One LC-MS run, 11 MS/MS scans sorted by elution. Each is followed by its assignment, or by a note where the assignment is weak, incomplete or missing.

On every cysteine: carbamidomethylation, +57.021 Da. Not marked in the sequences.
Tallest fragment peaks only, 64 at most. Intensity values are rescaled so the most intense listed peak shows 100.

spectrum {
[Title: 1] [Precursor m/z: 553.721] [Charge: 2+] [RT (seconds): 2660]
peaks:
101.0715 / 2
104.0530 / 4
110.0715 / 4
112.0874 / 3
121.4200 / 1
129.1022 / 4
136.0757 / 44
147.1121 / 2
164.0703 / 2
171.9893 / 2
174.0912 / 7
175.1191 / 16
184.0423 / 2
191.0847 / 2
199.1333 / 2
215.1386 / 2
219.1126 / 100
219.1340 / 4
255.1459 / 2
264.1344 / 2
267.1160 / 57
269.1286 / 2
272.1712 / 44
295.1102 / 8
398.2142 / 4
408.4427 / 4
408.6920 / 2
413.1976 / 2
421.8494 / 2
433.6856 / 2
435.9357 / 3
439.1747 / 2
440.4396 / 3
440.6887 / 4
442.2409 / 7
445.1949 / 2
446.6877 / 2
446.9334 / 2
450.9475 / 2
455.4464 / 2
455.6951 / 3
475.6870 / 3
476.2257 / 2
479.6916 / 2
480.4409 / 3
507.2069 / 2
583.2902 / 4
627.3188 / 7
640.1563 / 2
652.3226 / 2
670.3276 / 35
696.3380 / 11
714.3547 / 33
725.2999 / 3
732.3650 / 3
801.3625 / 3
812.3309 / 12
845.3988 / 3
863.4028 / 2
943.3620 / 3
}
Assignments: y1 = 175.1191, y2 = 272.1712, y3 = 439.1747, y6 = 725.2999, y7 = 812.3309, y8 = 943.3620, b2 = 295.1102, y2-NH3 = 255.1459, y4-H3PO4 = 442.2409, y6-H3PO4 = 627.3188, y7-H3PO4 = 714.3547, y8-H3PO4 = 845.3988, a2 = 267.1160, Q immonium = 101.0715, M immonium = 104.0530, R-NH3 immonium = 112.0874, Y immonium = 136.0757
First choice: YMSGQTS(ph)PR, high
Matched intensity: 50%
Bonds covered: 6 of 8
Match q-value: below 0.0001
Stretches of unproven order: G4-T6

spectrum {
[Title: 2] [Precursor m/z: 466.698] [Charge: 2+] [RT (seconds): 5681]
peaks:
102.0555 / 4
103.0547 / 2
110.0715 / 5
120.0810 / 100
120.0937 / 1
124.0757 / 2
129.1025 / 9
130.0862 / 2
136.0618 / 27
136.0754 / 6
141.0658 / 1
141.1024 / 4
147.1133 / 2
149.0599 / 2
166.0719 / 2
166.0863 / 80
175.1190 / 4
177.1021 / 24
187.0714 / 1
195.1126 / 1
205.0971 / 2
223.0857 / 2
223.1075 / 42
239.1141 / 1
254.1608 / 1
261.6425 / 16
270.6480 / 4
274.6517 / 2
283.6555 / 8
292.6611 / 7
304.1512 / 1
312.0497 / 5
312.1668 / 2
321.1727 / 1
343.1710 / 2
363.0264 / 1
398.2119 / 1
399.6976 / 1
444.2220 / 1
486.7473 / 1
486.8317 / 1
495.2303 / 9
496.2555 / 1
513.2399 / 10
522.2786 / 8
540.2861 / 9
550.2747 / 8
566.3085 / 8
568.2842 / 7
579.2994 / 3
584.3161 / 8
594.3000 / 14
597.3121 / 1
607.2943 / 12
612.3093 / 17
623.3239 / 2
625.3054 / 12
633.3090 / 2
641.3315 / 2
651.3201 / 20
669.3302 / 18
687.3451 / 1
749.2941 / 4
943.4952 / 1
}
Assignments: y1 = 166.0863, y2 = 223.1075, b2 = 187.0714, b3 = 343.1710, b4 = 444.2220, y2-H2O = 205.0971, b5-H3PO4 = 513.2399, b6-H3PO4 = 612.3093, b7-H3PO4 = 669.3302, b7-H2O = 749.2941, a1 = 102.0555, F immonium = 120.0810
First choice: EGRTS(ph)VGF, fairly high
Matched intensity: 50%
Bonds covered: 5 of 7
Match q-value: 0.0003
Stretches of unproven order: E1-G2, S5-V6

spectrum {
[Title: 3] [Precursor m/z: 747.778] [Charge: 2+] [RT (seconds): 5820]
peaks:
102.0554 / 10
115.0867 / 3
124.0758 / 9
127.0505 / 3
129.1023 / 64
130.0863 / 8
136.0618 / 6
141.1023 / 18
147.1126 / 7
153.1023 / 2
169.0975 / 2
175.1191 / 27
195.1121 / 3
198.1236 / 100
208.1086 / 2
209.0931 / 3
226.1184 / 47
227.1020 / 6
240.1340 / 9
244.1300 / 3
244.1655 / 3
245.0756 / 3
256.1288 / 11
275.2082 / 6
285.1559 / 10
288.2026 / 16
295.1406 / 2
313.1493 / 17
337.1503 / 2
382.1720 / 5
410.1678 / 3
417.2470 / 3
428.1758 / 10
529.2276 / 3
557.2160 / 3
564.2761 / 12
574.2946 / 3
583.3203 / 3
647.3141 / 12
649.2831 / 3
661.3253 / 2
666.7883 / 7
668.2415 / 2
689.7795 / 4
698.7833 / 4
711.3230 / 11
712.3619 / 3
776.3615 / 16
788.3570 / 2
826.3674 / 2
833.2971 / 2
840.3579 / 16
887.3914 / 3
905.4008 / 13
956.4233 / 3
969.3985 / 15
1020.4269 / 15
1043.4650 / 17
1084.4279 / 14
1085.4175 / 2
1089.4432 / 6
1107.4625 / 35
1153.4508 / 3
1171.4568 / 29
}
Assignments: y1 = 175.1191, y2 = 288.2026, y3 = 417.2470, y4 = 564.2761, y5 = 711.3230, y6 = 840.3579, y7 = 969.3985, y8 = 1084.4279, y9 = 1171.4568, y5-CH4SO = 647.3141, y6-CH4SO = 776.3615, y7-CH4SO = 905.4008, y8-CH4SO = 1020.4269, y9-CH4SO = 1107.4625, y9-H2O = 1153.4508, b2-H3PO4 = 127.0505, b3-H3PO4 = 226.1184, b4-H3PO4 = 313.1493, b5-H3PO4 = 428.1758, b6-H3PO4 = 557.2160, b8-H3PO4 = 833.2971, p-H3PO4^2 = 698.7833, E immonium = 102.0554
First choice: GS(ph)VSDEEM(ox)M(ox)ELR, fairly high / GSVS(ph)DEEM(ox)M(ox)ELR, very low
Matched intensity: 48%
Bonds covered: 9 of 11
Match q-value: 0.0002
Stretches of unproven order: G1-V3

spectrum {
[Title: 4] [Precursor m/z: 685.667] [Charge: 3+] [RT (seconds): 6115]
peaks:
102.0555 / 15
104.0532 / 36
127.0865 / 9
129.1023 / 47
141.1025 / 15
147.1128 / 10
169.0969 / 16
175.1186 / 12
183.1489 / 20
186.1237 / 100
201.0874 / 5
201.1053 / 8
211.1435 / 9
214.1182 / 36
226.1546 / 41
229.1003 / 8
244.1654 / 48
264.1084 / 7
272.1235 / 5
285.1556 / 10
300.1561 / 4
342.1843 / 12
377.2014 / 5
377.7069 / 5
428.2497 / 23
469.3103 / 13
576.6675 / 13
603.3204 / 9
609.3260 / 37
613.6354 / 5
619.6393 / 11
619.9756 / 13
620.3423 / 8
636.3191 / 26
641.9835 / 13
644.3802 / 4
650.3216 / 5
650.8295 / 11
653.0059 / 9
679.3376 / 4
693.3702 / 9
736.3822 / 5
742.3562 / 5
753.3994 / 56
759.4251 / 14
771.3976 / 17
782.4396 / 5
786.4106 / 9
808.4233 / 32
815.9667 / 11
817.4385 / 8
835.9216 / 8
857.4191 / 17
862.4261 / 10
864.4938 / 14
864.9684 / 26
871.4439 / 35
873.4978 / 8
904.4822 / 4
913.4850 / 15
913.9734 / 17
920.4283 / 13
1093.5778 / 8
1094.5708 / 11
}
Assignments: y1 = 147.1128, y2 = 244.1654, y4 = 469.3103, y5 = 636.3191, y12^2 = 742.3562, y14^2 = 857.4191, y16^3 = 641.9835, b2 = 229.1003, b3 = 342.1843, y1-H2O = 129.1023, y2-H2O = 226.1546, y12-H3PO4^2 = 693.3702, y14-H3PO4^2 = 808.4233, y15-H3PO4^2 = 864.9684, y16-H3PO4^2 = 913.4850, a2 = 201.1053, p-H3PO4^3 = 653.0059, E immonium = 102.0555, M immonium = 104.0532
First choice: MPLTEPLRGRS(ph)TS(ph)PKPK, low / MPLTEPLRGRST(ph)S(ph)PKPK, very low / MPLTEPLRGRS(ph)T(ph)SPKPK, very low

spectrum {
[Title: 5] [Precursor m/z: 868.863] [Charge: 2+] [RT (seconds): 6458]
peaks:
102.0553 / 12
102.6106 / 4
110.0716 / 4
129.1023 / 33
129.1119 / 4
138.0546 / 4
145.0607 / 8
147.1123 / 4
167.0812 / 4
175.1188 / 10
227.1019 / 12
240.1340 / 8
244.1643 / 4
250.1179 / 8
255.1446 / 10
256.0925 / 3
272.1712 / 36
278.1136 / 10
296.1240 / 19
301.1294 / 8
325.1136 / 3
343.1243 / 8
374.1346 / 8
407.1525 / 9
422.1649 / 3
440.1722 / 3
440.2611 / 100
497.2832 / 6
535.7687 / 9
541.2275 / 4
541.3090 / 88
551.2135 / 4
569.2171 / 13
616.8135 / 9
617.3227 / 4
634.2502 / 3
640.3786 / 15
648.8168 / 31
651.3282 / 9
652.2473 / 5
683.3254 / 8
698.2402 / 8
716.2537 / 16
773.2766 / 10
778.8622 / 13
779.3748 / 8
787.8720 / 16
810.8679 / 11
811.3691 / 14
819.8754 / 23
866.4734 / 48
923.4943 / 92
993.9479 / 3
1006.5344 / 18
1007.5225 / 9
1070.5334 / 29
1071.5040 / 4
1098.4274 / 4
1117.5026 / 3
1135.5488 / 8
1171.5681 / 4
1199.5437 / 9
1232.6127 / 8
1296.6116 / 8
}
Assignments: y1 = 175.1188, y2 = 272.1712, y4 = 440.2611, y5 = 541.3090, y6 = 640.3786, y8 = 866.4734, y9 = 923.4943, y10 = 1070.5334, y10^2 = 535.7687, y12^2 = 648.8168, b2 = 145.0607, y2-NH3 = 255.1446, y10-CH4SO = 1006.5344, y12-CH4SO^2 = 616.8135, y13-H3PO4^2 = 683.3254, b3-H2O = 256.0925, b4-H3PO4 = 343.1243, b6-H3PO4 = 569.2171, b7-H3PO4 = 716.2537, b8-H3PO4 = 773.2766, p-H3PO4^2 = 819.8754, internal PE = 227.1019, E immonium = 102.0553, R immonium = 129.1119
First choice: GSES(ph)PEM(ox)GPEVTPAPR, high
Matched intensity: 67%
Bonds covered: 10 of 15
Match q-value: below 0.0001
Stretches of unproven order: G1-S2, E3-S4, P5-E6, P9-E10, P13-A14

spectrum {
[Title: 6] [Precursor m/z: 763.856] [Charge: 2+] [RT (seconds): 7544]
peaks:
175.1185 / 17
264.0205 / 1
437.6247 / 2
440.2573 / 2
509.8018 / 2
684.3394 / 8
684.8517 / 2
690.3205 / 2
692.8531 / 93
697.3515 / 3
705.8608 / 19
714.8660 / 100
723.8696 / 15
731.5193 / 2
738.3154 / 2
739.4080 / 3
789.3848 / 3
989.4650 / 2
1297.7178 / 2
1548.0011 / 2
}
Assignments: y1 = 175.1185, y6 = 690.3205, y7 = 789.3848, y9 = 989.4650, b6 = 738.3154, b4-H3PO4 = 440.2573, b7-H3PO4 = 739.4080, p-H3PO4^2 = 714.8660
First choice: RLTS(ph)AEVPMATDR, medium / RLT(ph)SAEVPMATDR, very low

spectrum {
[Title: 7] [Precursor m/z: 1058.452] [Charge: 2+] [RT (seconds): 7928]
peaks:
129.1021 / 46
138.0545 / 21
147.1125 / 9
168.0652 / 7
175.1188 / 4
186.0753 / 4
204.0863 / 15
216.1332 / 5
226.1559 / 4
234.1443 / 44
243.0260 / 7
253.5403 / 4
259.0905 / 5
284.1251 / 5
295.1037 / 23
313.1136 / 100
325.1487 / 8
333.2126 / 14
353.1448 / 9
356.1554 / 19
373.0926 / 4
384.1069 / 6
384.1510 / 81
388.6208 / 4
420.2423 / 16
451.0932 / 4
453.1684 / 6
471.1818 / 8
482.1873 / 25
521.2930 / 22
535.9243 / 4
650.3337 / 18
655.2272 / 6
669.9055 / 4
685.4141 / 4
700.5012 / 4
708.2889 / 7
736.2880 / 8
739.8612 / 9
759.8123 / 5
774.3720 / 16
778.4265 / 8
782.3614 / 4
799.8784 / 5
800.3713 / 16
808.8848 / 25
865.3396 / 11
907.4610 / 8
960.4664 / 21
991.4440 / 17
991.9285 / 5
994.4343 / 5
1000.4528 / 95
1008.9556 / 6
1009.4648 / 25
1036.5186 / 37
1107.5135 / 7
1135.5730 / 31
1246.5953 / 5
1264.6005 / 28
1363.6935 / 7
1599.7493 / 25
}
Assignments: y1 = 147.1125, y2 = 234.1443, y3 = 333.2126, y4 = 420.2423, y5 = 521.2930, y6 = 650.3337, y7 = 778.4265, y9 = 1036.5186, y10 = 1135.5730, y12 = 1363.6935, y13^2 = 739.8612, b3 = 313.1136, b4 = 384.1510, b5 = 471.1818, y1-H2O = 129.1021, y2-H2O = 216.1332, y14-H3PO4^2 = 774.3720, b3-H2O = 295.1037, b5-H2O = 453.1684, b7-H3PO4 = 655.2272, a4 = 356.1554, p-H3PO4^2 = 1009.4648, internal EE = 259.0905
First choice: (pyro)-QSNASS(ph)DVEVEEKETSVSK, high
Matched intensity: 55%
Bonds covered: 14 of 18
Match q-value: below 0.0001
Stretches of unproven order: Q1-N3, V8-E9

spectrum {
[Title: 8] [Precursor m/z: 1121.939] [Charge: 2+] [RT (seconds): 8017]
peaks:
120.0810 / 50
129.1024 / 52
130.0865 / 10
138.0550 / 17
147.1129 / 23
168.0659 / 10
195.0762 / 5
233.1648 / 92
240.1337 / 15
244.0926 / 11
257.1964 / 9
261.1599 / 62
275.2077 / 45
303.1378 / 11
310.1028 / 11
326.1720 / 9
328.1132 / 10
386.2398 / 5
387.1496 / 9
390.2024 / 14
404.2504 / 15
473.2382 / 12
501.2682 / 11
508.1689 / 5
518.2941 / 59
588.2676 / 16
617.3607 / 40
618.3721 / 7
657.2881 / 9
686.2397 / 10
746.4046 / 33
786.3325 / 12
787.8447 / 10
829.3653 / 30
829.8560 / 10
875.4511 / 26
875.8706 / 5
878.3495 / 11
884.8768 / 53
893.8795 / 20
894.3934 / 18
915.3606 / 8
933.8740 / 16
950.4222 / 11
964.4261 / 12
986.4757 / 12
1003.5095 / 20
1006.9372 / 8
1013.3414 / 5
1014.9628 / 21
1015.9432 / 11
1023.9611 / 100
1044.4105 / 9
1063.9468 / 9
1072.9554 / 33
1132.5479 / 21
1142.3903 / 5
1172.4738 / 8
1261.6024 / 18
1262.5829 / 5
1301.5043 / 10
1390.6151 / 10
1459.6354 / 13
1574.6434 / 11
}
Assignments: y1 = 147.1129, y2 = 275.2077, y3 = 404.2504, y4 = 518.2941, y5 = 617.3607, y6 = 746.4046, y7 = 875.4511, y8 = 1003.5095, y9 = 1132.5479, y10 = 1261.6024, b2 = 261.1599, b3 = 390.2024, b5 = 686.2397, y1-H2O = 129.1024, y1-NH3 = 130.0865, y2-H2O = 257.1964, y3-H2O = 386.2398, y4-NH3 = 501.2682, y8-NH3 = 986.4757, y13-H3PO4^2 = 787.8447, y14-H3PO4^2 = 878.3495, b4-H3PO4 = 473.2382, b5-H3PO4 = 588.2676, b8-H3PO4 = 1013.3414, b9-H3PO4 = 1142.3903, a2 = 233.1648, p-H3PO4^2 = 1072.9554, internal NE = 244.0926, internal EEQ = 387.1496, F immonium = 120.0810
First choice: FLET(ph)DS(ph)EEEQEEVNEKK, high
Matched intensity: 59%
Bonds covered: 13 of 16
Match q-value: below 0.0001
Stretches of unproven order: F1-L2, T4-D5, S6-E7

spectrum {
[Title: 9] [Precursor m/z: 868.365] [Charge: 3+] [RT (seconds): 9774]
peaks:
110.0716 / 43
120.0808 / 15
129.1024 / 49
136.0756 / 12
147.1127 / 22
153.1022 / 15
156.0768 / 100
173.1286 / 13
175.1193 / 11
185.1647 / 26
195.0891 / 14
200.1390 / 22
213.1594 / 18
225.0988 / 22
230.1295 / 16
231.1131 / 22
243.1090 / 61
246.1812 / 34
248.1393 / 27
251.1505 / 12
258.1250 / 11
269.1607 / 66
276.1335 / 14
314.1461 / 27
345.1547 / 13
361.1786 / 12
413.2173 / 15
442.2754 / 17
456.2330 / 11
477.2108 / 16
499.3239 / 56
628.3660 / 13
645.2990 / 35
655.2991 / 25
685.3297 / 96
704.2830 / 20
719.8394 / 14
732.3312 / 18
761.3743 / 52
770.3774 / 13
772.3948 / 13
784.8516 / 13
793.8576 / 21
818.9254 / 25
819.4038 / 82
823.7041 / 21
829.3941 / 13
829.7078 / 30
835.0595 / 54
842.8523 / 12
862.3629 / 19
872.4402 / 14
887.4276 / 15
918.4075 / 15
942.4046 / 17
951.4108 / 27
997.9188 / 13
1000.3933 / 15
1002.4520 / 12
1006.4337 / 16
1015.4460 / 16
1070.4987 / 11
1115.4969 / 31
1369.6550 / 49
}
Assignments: y1 = 175.1193, y4 = 442.2754, y7 = 772.3948, y8 = 887.4276, y9 = 1002.4520, y14^2 = 842.8523, y17^2 = 1000.3933, b2 = 276.1335, y14-H3PO4^2 = 793.8576, y17-H3PO4^2 = 951.4108, y18-H3PO4^2 = 1015.4460, y20-H3PO4^2 = 1115.4969, b2-H2O = 258.1250, b3-H2O = 345.1547, a2 = 248.1393, p-H2O^3 = 862.3629, F immonium = 120.0808
First choice: QFSIQAEDERES(ph)TDDESNPLGR, low / QFSIQAEDEREST(ph)DDESNPLGR, low

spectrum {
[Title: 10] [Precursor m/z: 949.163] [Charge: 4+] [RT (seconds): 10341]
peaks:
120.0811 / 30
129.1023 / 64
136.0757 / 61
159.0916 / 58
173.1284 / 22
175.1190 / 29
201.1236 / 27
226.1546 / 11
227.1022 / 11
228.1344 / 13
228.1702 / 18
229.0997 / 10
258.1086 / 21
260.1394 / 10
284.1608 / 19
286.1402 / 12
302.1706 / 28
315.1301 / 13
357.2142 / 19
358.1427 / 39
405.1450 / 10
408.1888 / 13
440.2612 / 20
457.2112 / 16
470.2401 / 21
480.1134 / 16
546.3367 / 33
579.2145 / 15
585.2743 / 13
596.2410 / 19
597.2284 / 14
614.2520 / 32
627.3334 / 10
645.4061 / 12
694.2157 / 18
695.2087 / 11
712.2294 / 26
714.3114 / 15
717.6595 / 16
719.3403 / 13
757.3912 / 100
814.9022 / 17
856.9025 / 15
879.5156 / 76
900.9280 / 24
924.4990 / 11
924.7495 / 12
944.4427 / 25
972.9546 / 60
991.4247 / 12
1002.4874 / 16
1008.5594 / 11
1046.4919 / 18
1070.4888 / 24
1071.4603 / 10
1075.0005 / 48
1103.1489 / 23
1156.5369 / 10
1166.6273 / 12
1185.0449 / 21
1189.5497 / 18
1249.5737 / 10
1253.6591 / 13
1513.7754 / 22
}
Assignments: y1 = 175.1190, y5 = 546.3367, y6 = 645.4061, y8 = 879.5156, y8^2 = 440.2612, y9 = 1008.5594, y11 = 1166.6273, y12 = 1253.6591, y12^2 = 627.3334, y14 = 1513.7754, y14^2 = 757.3912, y15^2 = 814.9022, y17^2 = 900.9280, y18^2 = 944.4427, y19^2 = 972.9546, y20^2 = 1046.4919, y21^2 = 1075.0005, y22^2 = 1156.5369, y23^2 = 1185.0449, y24^2 = 1249.5737, b7 = 712.2294, b5-NH3 = 480.1134, b7-H3PO4 = 614.2520, b7-H2O = 694.2157, b7-NH3 = 695.2087, internal EP = 227.1022, internal VQ = 228.1344, internal VK = 228.1702, internal PM = 229.0997, internal QE = 258.1086, internal QEG = 315.1301, internal PME = 358.1427, internal PMEV = 457.2112, internal PMEVQ = 585.2743, internal PMEVQE = 714.3114, F immonium = 120.0811, Y immonium = 136.0757
First choice: QGS(ph)GSSQPMEVQEGYGFGSGDDPYSSAEPHVSGVKR, low / QGSGS(ph)SQPMEVQEGYGFGSGDDPYSSAEPHVSGVKR, very low

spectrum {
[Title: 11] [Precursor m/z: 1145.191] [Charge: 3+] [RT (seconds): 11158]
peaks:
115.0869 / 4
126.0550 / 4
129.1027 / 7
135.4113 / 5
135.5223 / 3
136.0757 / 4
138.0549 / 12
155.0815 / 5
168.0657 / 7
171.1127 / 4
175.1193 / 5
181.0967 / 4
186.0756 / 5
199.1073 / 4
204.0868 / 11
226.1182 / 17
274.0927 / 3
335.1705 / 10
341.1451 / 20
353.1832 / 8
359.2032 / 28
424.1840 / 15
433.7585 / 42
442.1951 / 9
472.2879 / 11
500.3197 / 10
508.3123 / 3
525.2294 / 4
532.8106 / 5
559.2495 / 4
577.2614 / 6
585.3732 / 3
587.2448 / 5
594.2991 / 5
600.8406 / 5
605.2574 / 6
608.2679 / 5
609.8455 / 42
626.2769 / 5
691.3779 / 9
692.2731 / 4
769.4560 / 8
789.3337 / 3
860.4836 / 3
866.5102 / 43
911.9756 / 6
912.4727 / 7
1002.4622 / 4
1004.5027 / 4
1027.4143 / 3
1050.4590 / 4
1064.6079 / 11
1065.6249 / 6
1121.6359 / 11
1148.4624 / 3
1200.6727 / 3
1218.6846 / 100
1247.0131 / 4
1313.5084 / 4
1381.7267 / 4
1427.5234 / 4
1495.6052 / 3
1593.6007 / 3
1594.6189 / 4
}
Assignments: y1 = 175.1193, y3 = 359.2032, y4 = 472.2879, y5 = 585.3732, y7 = 769.4560, y8 = 866.5102, y8^2 = 433.7585, y10 = 1064.6079, y10^2 = 532.8106, y11 = 1121.6359, y12 = 1218.6846, y12^2 = 609.8455, y13^2 = 691.3779, y17^2 = 911.9756, b12 = 1313.5084, y12-H2O = 1200.6727, y12-H2O^2 = 600.8406, b11-H2O = 1148.4624, b12-H3PO4^2 = 608.2679, b15-NH3 = 1594.6189, internal PG = 155.0815, internal PT-CO = 171.1127, internal PT-H2O = 181.0967, internal PT = 199.1073, internal PQ = 226.1182, internal PQD = 341.1451, internal PGPT = 353.1832, internal PQDT = 442.1951, internal PPSIL = 508.3123, internal PSPQD = 525.2294, internal PQDTY = 605.2574, internal PSPQDT = 626.2769, Y immonium = 136.0757, y17^2 13C = 912.4727
First choice: TSSDS(ph)ALHTSVM(ox)NPSPQDTYPGPTPPSILPSR, very low / TSS(ph)DSALHTSVM(ox)NPSPQDTYPGPTPPSILPSR, very low / TS(ph)SDSALHTSVM(ox)NPSPQDTYPGPTPPSILPSR, very low / T(ph)SSDSALHTSVM(ox)NPSPQDTYPGPTPPSILPSR, very low

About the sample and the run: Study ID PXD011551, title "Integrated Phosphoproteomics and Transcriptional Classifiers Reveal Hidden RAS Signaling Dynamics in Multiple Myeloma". This sample is of Homo sapiens origin. The sample: health: multiple myeloma; strain: AMO-1; extract: phosphopeptide enrichment (Fe3+-IMAC). The proteins were cleaved with trypsin. For these measurements the instrument was Q Exactive Plus and fragmentation was done by HCD.